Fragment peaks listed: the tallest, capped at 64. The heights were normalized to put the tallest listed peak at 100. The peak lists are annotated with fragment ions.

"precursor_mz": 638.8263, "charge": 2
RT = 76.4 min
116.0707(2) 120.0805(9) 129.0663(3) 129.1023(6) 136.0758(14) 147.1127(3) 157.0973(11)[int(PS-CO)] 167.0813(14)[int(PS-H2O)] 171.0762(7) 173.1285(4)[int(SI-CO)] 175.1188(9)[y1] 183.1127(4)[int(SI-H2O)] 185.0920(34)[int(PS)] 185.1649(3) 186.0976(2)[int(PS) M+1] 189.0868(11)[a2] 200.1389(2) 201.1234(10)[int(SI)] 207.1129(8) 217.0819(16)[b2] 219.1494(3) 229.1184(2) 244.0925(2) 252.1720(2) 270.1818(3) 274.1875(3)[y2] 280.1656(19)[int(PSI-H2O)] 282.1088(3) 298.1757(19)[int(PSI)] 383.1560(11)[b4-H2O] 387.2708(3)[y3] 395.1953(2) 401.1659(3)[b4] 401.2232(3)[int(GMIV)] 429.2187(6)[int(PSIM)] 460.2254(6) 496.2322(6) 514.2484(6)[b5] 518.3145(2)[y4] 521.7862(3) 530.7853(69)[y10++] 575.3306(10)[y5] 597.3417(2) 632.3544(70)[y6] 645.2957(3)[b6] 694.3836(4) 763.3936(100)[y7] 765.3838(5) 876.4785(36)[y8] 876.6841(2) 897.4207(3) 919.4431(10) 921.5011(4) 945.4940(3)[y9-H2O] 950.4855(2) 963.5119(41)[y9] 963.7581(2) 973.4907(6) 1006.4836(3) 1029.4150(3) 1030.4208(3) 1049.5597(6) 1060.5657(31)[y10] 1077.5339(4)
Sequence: TDPSIMGGMIVR
Confidence in the match: confident, 99%
Other candidates: none found
Chemical formula: C53H93N15O17S2
Monoisotopic mass: 1275.6315 Da
Bond coverage: 10 of 11
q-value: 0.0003
Residues whose order the peaks leave open: T1-D2

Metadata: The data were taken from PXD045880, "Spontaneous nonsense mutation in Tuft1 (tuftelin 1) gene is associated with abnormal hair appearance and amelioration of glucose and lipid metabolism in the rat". Sample organism: Rattus norvegicus. Recorded for this sample: strain: BXH6 recombinant inbred; material: liver; genotype: wild type. Digestion enzyme: trypsin. Setup: Orbitrap Exploris 480, HCD.